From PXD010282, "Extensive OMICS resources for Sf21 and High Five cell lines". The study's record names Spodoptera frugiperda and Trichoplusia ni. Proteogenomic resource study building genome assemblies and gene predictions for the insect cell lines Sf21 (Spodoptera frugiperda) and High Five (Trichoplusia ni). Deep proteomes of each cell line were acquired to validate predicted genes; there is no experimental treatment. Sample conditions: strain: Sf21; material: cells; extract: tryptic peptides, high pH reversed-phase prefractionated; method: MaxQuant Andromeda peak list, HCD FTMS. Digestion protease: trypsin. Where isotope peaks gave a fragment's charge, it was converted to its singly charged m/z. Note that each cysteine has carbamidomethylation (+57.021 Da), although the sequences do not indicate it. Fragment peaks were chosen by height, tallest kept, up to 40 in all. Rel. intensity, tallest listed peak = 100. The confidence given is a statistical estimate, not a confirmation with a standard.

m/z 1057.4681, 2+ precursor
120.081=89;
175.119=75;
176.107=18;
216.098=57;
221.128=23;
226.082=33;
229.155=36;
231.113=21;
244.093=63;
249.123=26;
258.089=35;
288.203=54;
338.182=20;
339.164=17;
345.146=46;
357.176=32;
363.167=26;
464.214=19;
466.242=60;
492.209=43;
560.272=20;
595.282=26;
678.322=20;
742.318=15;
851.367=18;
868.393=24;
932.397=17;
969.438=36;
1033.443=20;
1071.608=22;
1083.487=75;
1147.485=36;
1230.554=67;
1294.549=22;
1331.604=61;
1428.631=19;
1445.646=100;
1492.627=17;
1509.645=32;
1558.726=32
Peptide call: FTNELNTFNTW[Trp->Kynurenin]M[Oxidation]EGAYR (prob. 0.90)
Modifications: oxidation to kynurenine on W11 and oxidation on M12; Chemical formula: C93H132N24O31S; Precursor error: +0.3 ppm; Precursor neutral mass: 2112.922 Da
Interpreted peaks:
mz,ion
1445.646,y12-CH4SO+
120.081,imm F
175.119,y1+
1083.487,y9-CH4SO+
1230.554,y10-CH4SO+
244.093,internal-NE
1331.604,y11-CH4SO+
466.242,y4+
216.098,internal-TN
345.146,internal-TNE
492.209,b4+
969.438,y8-CH4SO+
1147.485,y9+
226.082,internal-NE-H2O
357.176,internal-NEL
1509.645,y12+
1558.726,y13-CH4SO+
363.167,b3+
249.123,b2+
595.282,y5+
868.393,y7-CH4SO+
221.128,a2+
1294.549,y10+
231.113,b2-H2O+
1033.443,y8+
338.182,y2+
678.322,y6-CH4SO+
464.214,a4+
1492.627,y12-NH3+
932.397,y7+
339.164,internal-NEL-H2O
742.318,y6+